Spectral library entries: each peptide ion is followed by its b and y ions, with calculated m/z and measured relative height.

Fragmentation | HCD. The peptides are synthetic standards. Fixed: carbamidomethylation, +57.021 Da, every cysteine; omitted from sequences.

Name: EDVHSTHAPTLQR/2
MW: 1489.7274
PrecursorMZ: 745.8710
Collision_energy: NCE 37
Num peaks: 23
175.119 26 y1
245.077 18 b2
303.178 8 y2
411.733 6 y7++
416.262 4 y3
439.194 2 b8++
462.257 2 y8++
481.204 22 b4
505.773 3 y9++
517.309 4 y4
568.236 13 b5
574.302 22 y10++
614.362 83 y5
623.836 7 y11++
669.284 3 b6
681.350 3 y12++
685.399 60 y6
806.343 5 b7
822.458 57 y7
877.380 7 b8
923.506 55 y8
1010.538 100 y9
1147.597 15 y10

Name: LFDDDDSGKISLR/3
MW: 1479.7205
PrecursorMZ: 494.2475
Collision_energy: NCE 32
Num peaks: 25
175.119 13 y1
244.663 1 y4++
261.160 9 b2
288.203 4 y2
308.711 2 y5++
337.221 2 y6++
375.235 31 y3
376.187 1 b3
380.737 19 y7++
438.251 17 y8++
488.319 31 y4
491.214 1 b4
495.764 26 y9++
553.278 36 y10++
610.791 100 y11++
616.414 6 y5
673.436 18 y6
684.326 48 y12++
760.468 18 y7
875.495 9 y8
990.521 6 y9
993.416 1 b9
1105.548 5 y10
1193.532 1 b11
1220.575 2 y11

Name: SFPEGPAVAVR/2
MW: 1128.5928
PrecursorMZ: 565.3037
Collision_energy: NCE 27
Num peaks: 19
175.119 1 y1
235.108 4 b2
274.187 1 y2
306.695 1 y6++
332.160 1 b3
335.206 1 y7++
345.224 1 y3
399.727 1 y8++
444.293 1 y4
448.253 100 y9++
461.203 1 b4
515.330 1 y5
518.225 1 b5
521.788 1 y10++
612.383 3 y6
669.404 10 y7
785.383 1 b8
798.447 4 y8
895.500 14 y9

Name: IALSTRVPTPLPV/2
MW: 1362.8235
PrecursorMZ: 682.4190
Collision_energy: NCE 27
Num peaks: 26
118.086 1 y1
185.128 6 b2
215.139 100 y2
298.213 2 b3
328.223 1 y3
371.235 1 b7++
385.245 1 b4
425.276 3 y4
470.285 1 b9++
518.811 3 b10++
575.353 3 b11++
590.358 1 y11++
623.376 3 y6
623.880 1 b12++
642.393 2 b6
722.445 1 y7
741.462 6 b7
838.515 1 b8
878.546 1 y8
939.562 10 b9
979.594 2 y9
1036.615 2 b10
1066.625 5 y10
1149.699 68 b11
1179.710 4 y11
1250.747 1 y12

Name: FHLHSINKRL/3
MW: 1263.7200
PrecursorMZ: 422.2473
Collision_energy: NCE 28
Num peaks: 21
132.102 2 y1
265.674 5 y4++
268.142 14 b4++
285.135 64 b2
288.203 5 y2
311.658 16 b5++
322.216 7 y5++
365.732 25 y6++
368.200 5 b6++
398.219 14 b3
416.298 10 y3
434.262 53 y7++
490.804 100 y8++
530.341 77 y4
535.278 10 b4
559.333 61 y9++
622.310 11 b5
643.425 18 y5
730.457 39 y6
867.516 13 y7
980.600 2 y8

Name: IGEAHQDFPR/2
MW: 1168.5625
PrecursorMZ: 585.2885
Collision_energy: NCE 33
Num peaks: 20
171.113 22 b2
175.119 19 y1
272.172 33 y2
300.155 20 b3
371.193 5 b4
400.196 80 y6++
419.240 84 y3
435.714 52 y7++
500.236 16 y8++
508.251 15 b5
528.747 100 y9++
534.267 37 y4
636.310 8 b6
662.326 96 y5
751.337 23 b7
799.385 66 y6
870.422 39 y7
898.405 7 b8
999.464 15 y8
1056.486 32 y9

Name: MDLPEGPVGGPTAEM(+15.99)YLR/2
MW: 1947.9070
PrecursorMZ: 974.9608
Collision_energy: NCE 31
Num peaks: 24
175.119 25 y1
247.075 54 b2
288.203 9 y2
360.159 24 b3
451.266 7 y3
457.212 6 b4
586.254 4 b5
598.302 11 y4
643.276 9 b6
653.827 20 y12++
682.337 28 y13++
727.344 15 y5
795.385 99 y15++
798.381 10 y6
839.397 5 b8
851.927 13 y16++
996.482 45 y8
1053.503 42 y9
1110.525 100 y10
1209.593 13 y11
1306.646 50 y12
1363.667 37 y13
1492.710 13 y14
1589.763 17 y15

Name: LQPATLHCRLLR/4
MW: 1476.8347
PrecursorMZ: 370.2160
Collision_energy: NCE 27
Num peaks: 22
175.119 7 y1
242.150 12 b2
279.198 1 y4++
285.497 1 y6+++
288.203 1 y2
323.192 1 y7+++
356.875 2 y8+++
359.213 6 y5++
380.554 2 y9+++
381.219 1 b7++
401.287 1 y3
410.240 1 b4
412.905 46 y10+++
427.743 19 y6++
435.248 1 b11+++
484.285 14 y7++
534.808 68 y8++
557.388 1 y4
570.327 100 y9++
595.827 1 b10++
618.853 1 y10++
717.419 1 y5

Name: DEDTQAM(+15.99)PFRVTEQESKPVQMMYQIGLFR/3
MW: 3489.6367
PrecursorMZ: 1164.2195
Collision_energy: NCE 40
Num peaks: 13
175.119 63 y1
245.077 44 b2
322.187 15 y2
360.104 26 b3
461.151 15 b4
492.293 18 y4
605.377 21 y5
896.499 44 y7
1027.539 49 y8
1158.580 46 y9
1286.638 56 y10
1385.707 30 y11
1482.760 100 y12

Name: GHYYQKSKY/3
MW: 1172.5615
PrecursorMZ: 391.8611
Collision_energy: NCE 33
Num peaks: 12
182.081 100 y1
195.088 68 b2
199.108 3 y3++
310.176 7 y2
358.151 33 b3
397.208 9 y3
408.716 2 y6++
490.248 3 y7++
521.214 6 b4
525.303 7 y4
653.362 3 y5
816.425 5 y6

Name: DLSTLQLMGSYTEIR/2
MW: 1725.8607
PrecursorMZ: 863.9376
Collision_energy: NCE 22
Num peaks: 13
175.119 10 y1
288.203 9 y2
417.246 10 y3
518.293 9 y4
658.341 19 b6
681.357 12 y5
768.389 17 y6
771.425 20 b7
825.410 100 y7
902.465 19 b8
956.451 65 y8
1069.535 54 y9
1197.593 9 y10

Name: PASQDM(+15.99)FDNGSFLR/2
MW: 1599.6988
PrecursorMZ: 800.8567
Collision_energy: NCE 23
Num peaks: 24
169.097 65 b2
175.119 38 y1
256.129 36 b3
288.203 18 y2
384.188 31 b4
435.271 16 y3
499.215 81 b5
522.303 14 y4
579.325 33 y5
646.250 12 b6
673.296 15 y11++
693.368 70 y6
716.812 100 y12++
752.330 32 y13++
793.319 25 b7
808.395 52 y7
908.345 36 b8
955.463 62 y8
1102.499 65 y9
1217.526 58 y10
1345.584 20 y11
1426.594 9 b13
1432.616 35 y12
1503.653 10 y13

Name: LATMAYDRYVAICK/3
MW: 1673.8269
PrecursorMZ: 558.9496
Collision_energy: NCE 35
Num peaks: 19
147.113 43 y1
185.128 59 b2
286.176 18 b3
307.143 100 y2
420.228 14 y3
455.252 8 y7++
491.265 20 y4
512.766 3 y8++
590.333 4 y5
594.298 20 y9++
629.816 56 y10++
695.336 28 y11++
745.860 47 y12++
753.396 6 y6
781.379 22 y13++
1184.577 16 b10
1187.588 5 y9
1255.614 9 b11
1258.625 8 y10